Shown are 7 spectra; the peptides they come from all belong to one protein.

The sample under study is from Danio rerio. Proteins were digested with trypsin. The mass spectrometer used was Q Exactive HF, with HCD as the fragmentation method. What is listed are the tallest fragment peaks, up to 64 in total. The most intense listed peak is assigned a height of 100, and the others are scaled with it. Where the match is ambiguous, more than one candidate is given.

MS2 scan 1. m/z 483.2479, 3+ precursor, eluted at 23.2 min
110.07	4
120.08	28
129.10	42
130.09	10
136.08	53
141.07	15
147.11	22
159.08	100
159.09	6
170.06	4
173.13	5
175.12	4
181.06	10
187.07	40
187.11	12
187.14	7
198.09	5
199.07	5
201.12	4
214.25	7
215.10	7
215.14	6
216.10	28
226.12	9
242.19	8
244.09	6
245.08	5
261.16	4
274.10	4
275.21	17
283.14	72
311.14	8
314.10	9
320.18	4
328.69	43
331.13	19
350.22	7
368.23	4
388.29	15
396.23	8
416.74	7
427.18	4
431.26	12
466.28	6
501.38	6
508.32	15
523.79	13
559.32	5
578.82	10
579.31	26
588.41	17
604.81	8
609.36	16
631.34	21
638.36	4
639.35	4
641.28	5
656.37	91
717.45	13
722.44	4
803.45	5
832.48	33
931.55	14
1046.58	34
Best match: DASQDVDESIIKK
Reliability: high, 99%
Fragment matches:
m/z 147.11: y1
m/z 275.21: y2
m/z 388.29: y3
m/z 501.38: y4
m/z 588.41: y5
m/z 717.45: y6
m/z 832.48: y7
m/z 416.74: y7²⁺
m/z 931.55: y8
m/z 466.28: y8²⁺
m/z 1046.58: y9
m/z 523.79: y9²⁺
m/z 631.34: y11²⁺
m/z 187.07: b2
m/z 274.10: b3
m/z 129.10: y1-H2O
m/z 130.09: y1-NH3
m/z 350.22: y6-H2O²⁺
m/z 578.82: y10-H2O²⁺
m/z 579.31: y10-NH3²⁺
m/z 159.08: a2
m/z 331.13: internal-SQD

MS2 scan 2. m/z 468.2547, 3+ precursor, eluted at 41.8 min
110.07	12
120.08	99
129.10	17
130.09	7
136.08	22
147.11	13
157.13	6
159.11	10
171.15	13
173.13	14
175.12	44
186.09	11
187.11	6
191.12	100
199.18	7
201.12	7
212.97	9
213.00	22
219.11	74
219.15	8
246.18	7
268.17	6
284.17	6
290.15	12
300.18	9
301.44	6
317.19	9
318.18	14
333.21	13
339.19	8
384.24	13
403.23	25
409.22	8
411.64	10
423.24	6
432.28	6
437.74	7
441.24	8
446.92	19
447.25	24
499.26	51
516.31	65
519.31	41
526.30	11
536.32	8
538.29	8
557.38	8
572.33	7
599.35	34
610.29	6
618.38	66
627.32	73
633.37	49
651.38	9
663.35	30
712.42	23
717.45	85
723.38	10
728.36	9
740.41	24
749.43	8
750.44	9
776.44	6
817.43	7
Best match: RINDQLM[Oxidation]LLDR
Reliability: high, 99%
Fragment matches:
m/z 175.12: y1
m/z 290.15: y2
m/z 403.23: y3
m/z 516.31: y4
m/z 663.35: y5
m/z 776.44: y6
m/z 384.24: b3
m/z 499.26: b4
m/z 627.32: b5
m/z 740.41: b6
m/z 599.35: y5-CH4SO
m/z 610.29: b5-NH3
m/z 723.38: b6-NH3
m/z 446.92: precursor-CH4SO³⁺
m/z 447.25: precursor-CH4SO³⁺ iso1

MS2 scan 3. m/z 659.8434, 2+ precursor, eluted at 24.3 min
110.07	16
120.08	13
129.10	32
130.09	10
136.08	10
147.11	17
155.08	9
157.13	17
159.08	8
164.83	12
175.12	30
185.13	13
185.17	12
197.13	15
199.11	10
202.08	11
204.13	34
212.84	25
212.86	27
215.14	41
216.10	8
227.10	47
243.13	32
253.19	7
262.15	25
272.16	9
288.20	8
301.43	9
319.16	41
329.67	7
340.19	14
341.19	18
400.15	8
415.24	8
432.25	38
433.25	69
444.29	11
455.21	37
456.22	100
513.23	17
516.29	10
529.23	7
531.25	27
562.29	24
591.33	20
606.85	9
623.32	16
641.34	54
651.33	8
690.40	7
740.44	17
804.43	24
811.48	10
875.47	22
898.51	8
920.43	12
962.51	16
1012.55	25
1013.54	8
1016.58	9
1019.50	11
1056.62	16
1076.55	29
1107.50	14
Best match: IENSANVM[Oxidation]GVIR
Reliability: high, 99%
Fragment matches:
m/z 175.12: y1
m/z 288.20: y2
m/z 444.29: y4
m/z 591.33: y5
m/z 690.40: y6
m/z 804.43: y7
m/z 875.47: y8
m/z 962.51: y9
m/z 1076.55: y10
m/z 243.13: b2
m/z 740.44: y7-CH4SO
m/z 811.48: y8-CH4SO
m/z 898.51: y9-CH4SO
m/z 1012.55: y10-CH4SO
m/z 215.14: a2
m/z 651.33: precursor-NH3²⁺

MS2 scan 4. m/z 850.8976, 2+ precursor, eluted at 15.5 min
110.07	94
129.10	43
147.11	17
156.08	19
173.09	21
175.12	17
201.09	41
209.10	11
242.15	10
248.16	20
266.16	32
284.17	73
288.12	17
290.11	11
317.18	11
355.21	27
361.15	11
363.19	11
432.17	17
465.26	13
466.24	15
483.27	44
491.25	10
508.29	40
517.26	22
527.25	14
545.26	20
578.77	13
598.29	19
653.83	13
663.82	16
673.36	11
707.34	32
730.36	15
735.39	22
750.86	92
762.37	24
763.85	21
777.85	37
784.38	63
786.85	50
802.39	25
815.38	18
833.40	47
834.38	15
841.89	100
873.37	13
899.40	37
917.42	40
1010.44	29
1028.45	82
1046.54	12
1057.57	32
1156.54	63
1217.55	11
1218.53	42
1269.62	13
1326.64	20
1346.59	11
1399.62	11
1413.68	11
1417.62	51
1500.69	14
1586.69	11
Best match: AESSGLKEDWDQAHK
Reliability: high, 99%
Fragment matches:
m/z 147.11: y1
m/z 284.17: y2
m/z 355.21: y3
m/z 483.27: y4
m/z 598.29: y5
m/z 784.38: y6
m/z 899.40: y7
m/z 1028.45: y8
m/z 1156.54: y9
m/z 578.77: y9²⁺
m/z 1269.62: y10
m/z 1326.64: y11
m/z 663.82: y11²⁺
m/z 1413.68: y12
m/z 707.34: y12²⁺
m/z 1500.69: y13
m/z 750.86: y13²⁺
m/z 815.38: y14²⁺
m/z 201.09: b2
m/z 288.12: b3
m/z 432.17: b5
m/z 545.26: b6
m/z 673.36: b7
m/z 802.39: b8
m/z 917.42: b9
m/z 1218.53: b11
m/z 1346.59: b12
m/z 1417.62: b13
m/z 777.85: b14²⁺
m/z 129.10: y1-H2O
m/z 266.16: y2-H2O
m/z 465.26: y4-H2O
m/z 466.24: y4-NH3
m/z 1010.44: y8-H2O
m/z 527.25: b6-H2O
m/z 1399.62: b13-H2O
m/z 173.09: a2
m/z 517.26: a6
m/z 841.89: precursor-H2O²⁺
m/z 209.10: internal-AH
m/z 110.07: Imm-H

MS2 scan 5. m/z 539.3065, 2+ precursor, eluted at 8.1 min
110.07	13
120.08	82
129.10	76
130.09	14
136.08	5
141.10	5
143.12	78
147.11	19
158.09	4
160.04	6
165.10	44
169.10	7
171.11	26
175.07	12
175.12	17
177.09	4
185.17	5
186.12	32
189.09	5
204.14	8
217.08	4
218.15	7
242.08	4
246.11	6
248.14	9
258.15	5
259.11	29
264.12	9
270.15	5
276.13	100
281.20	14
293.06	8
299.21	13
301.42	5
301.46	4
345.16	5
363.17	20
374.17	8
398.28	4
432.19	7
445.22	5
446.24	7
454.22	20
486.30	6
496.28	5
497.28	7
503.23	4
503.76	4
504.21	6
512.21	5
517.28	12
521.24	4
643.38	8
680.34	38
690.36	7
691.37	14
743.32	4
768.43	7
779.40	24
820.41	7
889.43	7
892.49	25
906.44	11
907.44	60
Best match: GKLVYANQGK
Reliability: high, 99%
Fragment matches:
m/z 147.11: y1
m/z 204.14: y2
m/z 446.24: y4
m/z 517.28: y5
m/z 680.34: y6
m/z 779.40: y7
m/z 892.49: y8
m/z 186.12: b2
m/z 299.21: b3
m/z 398.28: b4
m/z 129.10: y1-H2O
m/z 130.09: y1-NH3
m/z 169.10: b2-NH3
m/z 281.20: b3-H2O
m/z 136.08: Imm-Y
Probably mixed in: AVSEGHTTFK (2+), giving b2 171.11, b3 258.15, y4 496.28, y6 690.36, y8 906.44

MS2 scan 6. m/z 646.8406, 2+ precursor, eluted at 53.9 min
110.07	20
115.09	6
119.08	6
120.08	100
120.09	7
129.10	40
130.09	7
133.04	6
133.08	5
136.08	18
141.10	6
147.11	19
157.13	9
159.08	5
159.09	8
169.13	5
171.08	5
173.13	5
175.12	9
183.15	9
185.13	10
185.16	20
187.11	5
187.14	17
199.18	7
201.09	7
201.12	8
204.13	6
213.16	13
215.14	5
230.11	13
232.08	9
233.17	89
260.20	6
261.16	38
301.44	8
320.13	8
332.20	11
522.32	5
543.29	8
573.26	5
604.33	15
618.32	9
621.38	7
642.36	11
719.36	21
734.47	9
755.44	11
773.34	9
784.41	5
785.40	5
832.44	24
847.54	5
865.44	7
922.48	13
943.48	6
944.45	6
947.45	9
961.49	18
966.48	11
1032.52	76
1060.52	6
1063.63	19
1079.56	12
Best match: FLAELDTNEIK
Reliability: high, 99%
Fragment matches:
m/z 147.11: y1
m/z 260.20: y2
m/z 604.33: y5
m/z 719.36: y6
m/z 832.44: y7
m/z 961.49: y8
m/z 1032.52: y9
m/z 261.16: b2
m/z 332.20: b3
m/z 129.10: y1-H2O
m/z 130.09: y1-NH3
m/z 943.48: y8-H2O
m/z 233.17: a2
m/z 157.13: internal-LA-CO
m/z 185.13: internal-LA
m/z 201.09: internal-AE
m/z 120.08: Imm-F

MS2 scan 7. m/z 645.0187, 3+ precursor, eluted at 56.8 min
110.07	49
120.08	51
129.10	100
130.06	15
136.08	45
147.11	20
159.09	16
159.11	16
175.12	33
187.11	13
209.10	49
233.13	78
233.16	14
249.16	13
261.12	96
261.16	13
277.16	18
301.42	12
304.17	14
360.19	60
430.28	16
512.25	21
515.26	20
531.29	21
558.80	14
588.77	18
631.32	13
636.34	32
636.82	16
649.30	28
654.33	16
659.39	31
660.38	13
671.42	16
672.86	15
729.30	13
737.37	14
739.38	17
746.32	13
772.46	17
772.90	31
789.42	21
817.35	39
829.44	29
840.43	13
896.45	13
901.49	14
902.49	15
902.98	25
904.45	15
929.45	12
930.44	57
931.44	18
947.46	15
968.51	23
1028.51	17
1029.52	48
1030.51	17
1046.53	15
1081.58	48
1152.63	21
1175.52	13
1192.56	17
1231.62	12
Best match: KFLAELDTNEIKENLR
Reliability: high, 99%
Fragment matches:
m/z 175.12: y1
m/z 531.29: y4
m/z 659.39: y5
m/z 772.46: y6
m/z 558.80: y9²⁺
m/z 1231.62: y10
m/z 672.86: y11²⁺
m/z 737.37: y12²⁺
m/z 772.90: y13²⁺
m/z 829.44: y14²⁺
m/z 902.98: y15²⁺
m/z 120.08: Imm-F

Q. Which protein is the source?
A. Aminopeptidase NAALADL1 (naaladl1, A2BGQ8).

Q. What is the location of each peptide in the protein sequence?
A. DASQDVDESIIKK (39-51), KFLAELDTNEIKENLR (51-66), FLAELDTNEIK (52-62), GKLVYANQGK (165-174), IENSANVMGVIR (346-357), RINDQLMLLDR (657-667), AESSGLKEDWDQAHK (706-720).

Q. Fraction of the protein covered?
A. Coverage by residue: 76 of 740 (10%).